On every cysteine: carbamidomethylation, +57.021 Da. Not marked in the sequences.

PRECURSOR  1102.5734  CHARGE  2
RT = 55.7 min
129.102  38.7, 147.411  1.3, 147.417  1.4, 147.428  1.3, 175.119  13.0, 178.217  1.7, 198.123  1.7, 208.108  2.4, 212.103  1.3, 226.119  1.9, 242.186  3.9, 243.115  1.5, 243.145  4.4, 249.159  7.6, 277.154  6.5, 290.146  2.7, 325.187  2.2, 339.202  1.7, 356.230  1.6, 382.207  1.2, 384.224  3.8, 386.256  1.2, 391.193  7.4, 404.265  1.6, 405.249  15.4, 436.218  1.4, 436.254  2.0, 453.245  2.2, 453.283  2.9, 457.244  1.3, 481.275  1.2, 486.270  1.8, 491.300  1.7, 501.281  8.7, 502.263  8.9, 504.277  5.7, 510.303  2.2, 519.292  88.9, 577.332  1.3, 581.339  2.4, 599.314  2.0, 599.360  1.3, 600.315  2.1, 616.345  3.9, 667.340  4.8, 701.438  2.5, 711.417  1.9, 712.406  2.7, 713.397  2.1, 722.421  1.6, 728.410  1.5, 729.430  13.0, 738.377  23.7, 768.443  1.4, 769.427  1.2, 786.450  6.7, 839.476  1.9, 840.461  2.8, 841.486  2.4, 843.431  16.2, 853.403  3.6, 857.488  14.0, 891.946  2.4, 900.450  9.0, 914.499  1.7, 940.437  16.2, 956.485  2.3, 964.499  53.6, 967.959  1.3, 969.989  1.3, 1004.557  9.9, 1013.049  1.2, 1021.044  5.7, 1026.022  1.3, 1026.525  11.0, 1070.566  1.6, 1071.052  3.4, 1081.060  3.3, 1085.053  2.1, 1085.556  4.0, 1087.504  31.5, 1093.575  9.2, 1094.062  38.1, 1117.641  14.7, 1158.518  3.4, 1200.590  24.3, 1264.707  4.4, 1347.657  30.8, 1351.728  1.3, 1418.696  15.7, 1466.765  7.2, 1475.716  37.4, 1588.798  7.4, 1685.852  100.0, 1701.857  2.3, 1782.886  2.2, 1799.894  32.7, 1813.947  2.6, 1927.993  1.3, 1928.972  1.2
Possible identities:
1. YLKNPLGAFIFSDAYLTDR 99%
Modifications: none
Bonds covered: 18 of 18
Residues whose order the peaks leave open: none
What each peak is:
1685.852: y15+
519.292: b4+
964.499: y17++
1094.062: parent-NH3++
1475.716: y13+
1799.894: y16+
1087.504: y9+
1347.657: y11+
1200.590: y10+
738.377: y6+
940.437: y8+
843.431: y15++
1418.696: y12+
405.249: b3+
1117.641: b10+
857.488: b8+
175.119: y1+
729.430: b6+
1004.557: b9+
1093.575: parent-H2O++
900.450: y16++
502.263: b4-NH3+
501.281: b4-H2O+
249.159: a2+
1588.798: y14+
391.193: y3+
1466.765: b13+
786.450: b7+
277.154: b2+
1021.044: y18++
504.277: y4+
667.340: y5+
243.145: int KN
1264.707: b11+
616.345: b5+
242.186: int LK
853.403: y7+
453.283: int LKNP
840.461: b8-NH3+
712.406: b6-NH3+
290.146: y2+
1813.947: b16+
701.438: a6+
891.946: y16-NH3++
325.187: int NPL
599.314: b5-NH3+
839.476: b8-H2O+
711.417: b6-H2O+
486.270: y4-H2O+
491.300: a4+
339.202: int PLGA
356.230: int LKN
768.443: b7-H2O+
212.103: int NP
1927.993: y17+
1351.728: b12+
769.427: b7-NH3+
382.207: int NPLG

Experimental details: Recorded for this sample: run type: standard. The technique used to fragment the peptides was HCD. Origin: chemical peptide synthesis.